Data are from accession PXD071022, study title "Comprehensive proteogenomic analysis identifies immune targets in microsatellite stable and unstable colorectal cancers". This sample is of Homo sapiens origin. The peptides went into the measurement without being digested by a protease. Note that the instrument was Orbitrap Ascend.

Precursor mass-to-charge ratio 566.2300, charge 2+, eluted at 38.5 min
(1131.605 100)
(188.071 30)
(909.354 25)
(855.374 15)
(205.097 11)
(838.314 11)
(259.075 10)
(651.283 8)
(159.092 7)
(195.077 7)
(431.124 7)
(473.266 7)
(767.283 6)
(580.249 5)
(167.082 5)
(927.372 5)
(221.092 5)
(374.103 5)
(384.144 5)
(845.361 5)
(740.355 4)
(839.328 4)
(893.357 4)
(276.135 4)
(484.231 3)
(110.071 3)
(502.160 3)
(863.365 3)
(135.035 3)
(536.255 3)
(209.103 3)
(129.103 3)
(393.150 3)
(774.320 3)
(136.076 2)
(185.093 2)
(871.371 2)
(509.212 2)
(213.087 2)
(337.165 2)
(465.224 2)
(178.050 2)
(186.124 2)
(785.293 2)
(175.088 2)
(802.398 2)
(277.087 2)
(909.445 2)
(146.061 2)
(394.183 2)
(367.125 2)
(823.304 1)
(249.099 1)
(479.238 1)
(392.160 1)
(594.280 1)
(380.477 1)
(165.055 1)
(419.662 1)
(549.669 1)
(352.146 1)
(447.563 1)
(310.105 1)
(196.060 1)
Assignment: EM(ox)DGAQHAAW
P(correct): 99%
Modified residues: oxidation on M2
Calculated monoisotopic mass: 1130.4451 Da
Error: +0.3 ppm
Matched intensity: 38%
Cleavages seen: 6 of 9
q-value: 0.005
Protein match: NFX1-type zinc finger-containing protein 1 (ZNFX1, Q9P2E3)
Protein positions: 1892-1901
Protein's organism: Homo sapiens
Observed mass: 1130.445 Da
Peak annotations:
  205.097 y1
  276.135 y2
  484.231 y4
  740.355 y7
  855.374 y8
  277.087 b2
  785.293 b7
  393.150 b7^2
  927.372 b9
  213.087 b2-CH4SO
  259.075 b2-H2O
  374.103 b3-H2O
  431.124 b4-H2O
  502.160 b5-H2O
  767.283 b7-H2O
  384.144 b7-H2O^2
  838.314 b8-H2O
  419.662 b8-H2O^2
  863.365 b9-CH4SO
  909.354 b9-H2O
  337.165 internal-AQH
  394.183 internal-GAQH
  110.071 H immonium
  159.092 W immonium